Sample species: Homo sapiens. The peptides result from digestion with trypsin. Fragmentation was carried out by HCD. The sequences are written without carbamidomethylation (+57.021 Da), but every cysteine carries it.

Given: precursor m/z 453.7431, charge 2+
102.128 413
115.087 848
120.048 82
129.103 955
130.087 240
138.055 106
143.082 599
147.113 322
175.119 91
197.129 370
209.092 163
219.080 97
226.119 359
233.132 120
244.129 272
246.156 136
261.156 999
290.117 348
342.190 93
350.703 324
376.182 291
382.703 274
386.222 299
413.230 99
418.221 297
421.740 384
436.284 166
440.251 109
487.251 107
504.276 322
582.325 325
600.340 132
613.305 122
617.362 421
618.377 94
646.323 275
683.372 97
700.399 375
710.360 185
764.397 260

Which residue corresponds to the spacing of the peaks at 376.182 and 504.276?
Subtraction gives 128.094, which matches the residue mass of lysine (K) (128.095).

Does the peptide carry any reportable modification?
Yes, it is modified: oxidation on M3.

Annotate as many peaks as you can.
y1+ +K (147.113), y2+ +N (261.156), y3+ +D (376.182), y4+ +K (504.276), y5+ +L (617.362), y6+ +M(ox) (764.397), y6++ (382.703), y7++ +A (418.221), b2+ +AA (143.082), b3+ +M(ox) (290.117), b6+ +LKD (646.323), y1-H2O+ (129.103), y1-NH3+ (130.087), y2-NH3+ (244.129), y4-NH3+ (487.251), y5-NH3+ (600.340), y6-CH4SO+ (700.399), y6-CH4SO++ (350.703), y7-CH4SO++ (386.222), b3-CH4SO+ (226.119), b6-CH4SO+ (582.325), a2+ (115.087), p-CH4SO++ (421.740), internal AM(ox) (219.080)

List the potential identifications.
AAM(ox)LKDNK (fairly high)

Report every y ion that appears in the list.
y1, y2, y3, y4, y5, y6 and y7.

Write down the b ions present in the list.
b2, b3 and b6.